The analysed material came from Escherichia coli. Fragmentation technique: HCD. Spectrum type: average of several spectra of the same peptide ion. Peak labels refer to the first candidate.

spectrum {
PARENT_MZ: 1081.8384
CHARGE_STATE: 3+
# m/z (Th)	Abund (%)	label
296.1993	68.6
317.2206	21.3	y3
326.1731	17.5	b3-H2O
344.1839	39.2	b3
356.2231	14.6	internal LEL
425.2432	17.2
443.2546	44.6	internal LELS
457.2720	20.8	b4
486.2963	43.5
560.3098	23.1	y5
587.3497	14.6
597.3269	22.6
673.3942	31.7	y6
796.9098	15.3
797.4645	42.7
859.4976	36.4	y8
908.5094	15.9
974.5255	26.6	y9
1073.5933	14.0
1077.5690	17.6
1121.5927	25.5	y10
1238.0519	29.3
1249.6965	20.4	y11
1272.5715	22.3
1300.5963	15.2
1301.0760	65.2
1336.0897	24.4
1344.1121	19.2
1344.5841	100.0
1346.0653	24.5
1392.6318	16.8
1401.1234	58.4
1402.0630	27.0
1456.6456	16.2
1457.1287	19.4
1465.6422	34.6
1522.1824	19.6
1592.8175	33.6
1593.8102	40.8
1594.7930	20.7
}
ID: TLELSGC[+57.0215]PIDANGFC[+57.0215]PM[+15.9949]DKFDSVLNEAVK
Chance of being right: 0.85
Calculated mass: 3242.4934 Da
Residues the ladder does not order: T1-E3, S5-D18, S22-V23, N25-E26, A27-K29